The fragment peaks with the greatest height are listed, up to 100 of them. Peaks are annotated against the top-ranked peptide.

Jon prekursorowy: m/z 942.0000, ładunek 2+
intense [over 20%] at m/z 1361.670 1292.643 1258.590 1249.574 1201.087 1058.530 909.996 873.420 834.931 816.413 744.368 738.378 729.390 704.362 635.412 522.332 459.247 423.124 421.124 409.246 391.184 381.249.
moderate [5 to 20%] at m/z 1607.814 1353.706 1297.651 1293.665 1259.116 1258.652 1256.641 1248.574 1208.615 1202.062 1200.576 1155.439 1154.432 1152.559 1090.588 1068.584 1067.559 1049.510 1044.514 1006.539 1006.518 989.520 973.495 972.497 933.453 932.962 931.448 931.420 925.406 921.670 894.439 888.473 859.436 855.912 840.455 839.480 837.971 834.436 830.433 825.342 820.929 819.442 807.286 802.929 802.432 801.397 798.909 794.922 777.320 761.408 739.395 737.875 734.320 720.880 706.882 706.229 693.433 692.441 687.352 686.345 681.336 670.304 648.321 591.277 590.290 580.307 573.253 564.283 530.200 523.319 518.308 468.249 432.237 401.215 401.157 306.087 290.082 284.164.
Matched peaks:
| m/z | ion |
|---|---|
| 391.18 | y3 |
| 648.32 | y5 |
| 816.41 | y7 |
| 931.45 | y8 |
| 1044.51 | y9 |
| 1248.57 | y11 |
| 1361.67 | y12 |
| 681.34 | y12(2+) |
| 737.88 | y13(2+) |
| 409.25 | b4 |
| 522.33 | b5 |
| 635.41 | b6 |
| 692.44 | b7 |
| 839.48 | b8 |
| 1607.81 | b15 |
| 820.93 | y15-H2O(2+) |
| 381.25 | a4 |
| 910.00 | precursor-CH4SO(2+) |
| 670.30 | internal-PAEKDE |
Assignment: (pyro)-ELAILLGM(ox)LDPAEKDEK
Confidence: likely, 75%
Other contenders: none of these (long shot, 25%)
Precursor neutral mass: 1881.985 Da

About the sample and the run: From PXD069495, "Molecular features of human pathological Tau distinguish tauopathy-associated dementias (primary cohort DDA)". Sample species: Homo sapiens. Sample details: material: cerebral cortex; clinical group: chronic traumatic encephalopathy; extract: sarkosyl-insoluble fraction. Protease: trypsin. Source instrument: timsTOF Pro.